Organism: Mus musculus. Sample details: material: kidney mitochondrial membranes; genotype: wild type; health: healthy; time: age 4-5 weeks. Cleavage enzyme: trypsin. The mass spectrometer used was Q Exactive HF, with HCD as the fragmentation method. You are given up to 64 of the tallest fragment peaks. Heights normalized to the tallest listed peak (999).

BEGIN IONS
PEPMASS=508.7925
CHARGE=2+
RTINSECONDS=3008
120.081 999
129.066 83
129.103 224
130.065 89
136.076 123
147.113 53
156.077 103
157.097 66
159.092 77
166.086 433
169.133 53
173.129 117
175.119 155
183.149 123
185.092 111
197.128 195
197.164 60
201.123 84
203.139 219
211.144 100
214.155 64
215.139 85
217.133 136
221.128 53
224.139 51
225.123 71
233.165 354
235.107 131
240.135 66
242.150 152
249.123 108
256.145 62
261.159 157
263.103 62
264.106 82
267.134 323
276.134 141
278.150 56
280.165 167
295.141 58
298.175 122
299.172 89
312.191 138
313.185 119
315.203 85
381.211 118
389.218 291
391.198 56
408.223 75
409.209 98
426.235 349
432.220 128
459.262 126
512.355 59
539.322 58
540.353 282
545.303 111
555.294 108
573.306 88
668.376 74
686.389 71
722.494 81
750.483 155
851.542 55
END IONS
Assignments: 203.139 y2 +LA, 261.159 b2 +LF, 389.218 b3 +Q, 573.306 b5 +PS, 686.389 b6 +I, 313.185 y3-H2O, 555.294 b5-H2O, 668.376 b6-H2O, 233.165 a2, 280.165 internal PSI-H2O, 298.175 internal PSI, 426.235 internal QPSI, 539.322 internal PSIQL, 120.081 Imm-F
Assignment: LFQPSIQLA, favoured, 70%